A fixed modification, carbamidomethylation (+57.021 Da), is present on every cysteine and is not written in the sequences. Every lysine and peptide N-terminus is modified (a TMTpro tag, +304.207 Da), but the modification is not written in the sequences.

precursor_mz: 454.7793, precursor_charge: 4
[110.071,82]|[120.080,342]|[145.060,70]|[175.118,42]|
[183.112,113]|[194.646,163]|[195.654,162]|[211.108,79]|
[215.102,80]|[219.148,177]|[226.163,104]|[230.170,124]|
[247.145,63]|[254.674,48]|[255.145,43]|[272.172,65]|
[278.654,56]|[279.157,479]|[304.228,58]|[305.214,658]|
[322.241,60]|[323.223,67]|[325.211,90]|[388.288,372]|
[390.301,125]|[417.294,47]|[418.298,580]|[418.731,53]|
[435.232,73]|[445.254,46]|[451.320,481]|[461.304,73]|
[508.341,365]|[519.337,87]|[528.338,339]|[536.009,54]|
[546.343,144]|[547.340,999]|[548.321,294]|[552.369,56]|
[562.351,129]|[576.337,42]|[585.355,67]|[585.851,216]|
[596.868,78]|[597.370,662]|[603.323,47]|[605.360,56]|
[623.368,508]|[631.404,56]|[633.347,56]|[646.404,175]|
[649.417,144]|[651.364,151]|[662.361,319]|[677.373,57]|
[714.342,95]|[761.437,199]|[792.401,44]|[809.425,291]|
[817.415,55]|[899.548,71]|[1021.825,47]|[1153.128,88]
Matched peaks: 215.102 [int VD], 226.163 [y1^2], 254.674 [y2^2], 305.214 [cleaved tag], 390.301 [a1], 418.298 [b1], 451.320 [y1], 508.341 [y2], 528.338 [y4^2], 547.340 [b2], 585.851 [y5^2], 597.370 [b5^2], 605.360 [y3-H2O], 623.368 [y3], 646.404 [b3], 761.437 [b4]
Best candidate: IEVDKN[Deamidated]GK (99%)
Formula: C62[13C]21H141N13[15N]6O24; Error: -2.3 ppm; Share of listed intensity explained: 51%; Order not shown by the fragments: none

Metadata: Source species: Homo sapiens. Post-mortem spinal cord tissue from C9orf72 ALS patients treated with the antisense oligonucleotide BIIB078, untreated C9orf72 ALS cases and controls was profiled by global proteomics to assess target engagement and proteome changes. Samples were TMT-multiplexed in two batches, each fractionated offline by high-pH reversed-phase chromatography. Sample details: run type: fraction series; material: spinal cord tissue; extract: high-pH reversed-phase peptide fraction; fraction: 86. The proteins had been digested by trypsin. Measured on Orbitrap Astral (HCD).